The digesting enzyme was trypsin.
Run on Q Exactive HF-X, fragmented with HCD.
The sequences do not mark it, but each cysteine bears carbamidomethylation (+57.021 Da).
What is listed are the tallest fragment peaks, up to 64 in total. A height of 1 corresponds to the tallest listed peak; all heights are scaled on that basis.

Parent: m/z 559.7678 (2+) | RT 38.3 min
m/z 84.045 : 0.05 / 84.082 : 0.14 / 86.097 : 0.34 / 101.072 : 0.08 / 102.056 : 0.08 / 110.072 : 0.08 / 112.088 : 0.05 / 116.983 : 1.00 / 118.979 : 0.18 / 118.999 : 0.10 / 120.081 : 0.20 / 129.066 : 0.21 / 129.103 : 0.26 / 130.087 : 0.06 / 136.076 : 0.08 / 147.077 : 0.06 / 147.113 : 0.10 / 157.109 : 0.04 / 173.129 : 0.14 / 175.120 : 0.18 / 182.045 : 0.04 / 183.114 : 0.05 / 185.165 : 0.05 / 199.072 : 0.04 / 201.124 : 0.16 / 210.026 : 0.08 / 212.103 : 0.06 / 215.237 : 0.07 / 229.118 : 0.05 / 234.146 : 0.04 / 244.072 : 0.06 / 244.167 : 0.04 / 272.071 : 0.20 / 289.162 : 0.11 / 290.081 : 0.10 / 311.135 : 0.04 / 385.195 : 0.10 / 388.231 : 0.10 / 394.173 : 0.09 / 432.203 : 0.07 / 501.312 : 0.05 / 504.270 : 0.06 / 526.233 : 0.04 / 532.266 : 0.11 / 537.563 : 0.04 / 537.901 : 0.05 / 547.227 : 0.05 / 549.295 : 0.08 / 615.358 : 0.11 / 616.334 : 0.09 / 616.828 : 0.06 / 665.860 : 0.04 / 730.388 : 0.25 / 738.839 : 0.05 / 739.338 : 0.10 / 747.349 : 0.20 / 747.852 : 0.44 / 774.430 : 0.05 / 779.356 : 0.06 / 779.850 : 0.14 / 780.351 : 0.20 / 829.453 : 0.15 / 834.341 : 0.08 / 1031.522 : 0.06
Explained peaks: y1 = 175.12, y2 = 289.16, y3 = 388.23, y4 = 501.31, y5 = 615.36, y6 = 730.39, y7 = 829.45, b2 = 290.08, y1-H2O = 157.11, b2-H2O = 272.07, a1 = 102.06, imm E-H2O = 84.05, imm L/I = 86.10, imm R-NH3 = 112.09
Putative peptide: ECVDNLVNR [99%]
Modifications: only the fixed ones | Chemical formula: C44H75N15O17S | Precursor error: +2.2 ppm | Bond coverage: 7 of 8 | Observed mass: 1117.521 Da | Residues the ladder does not order: E1-C2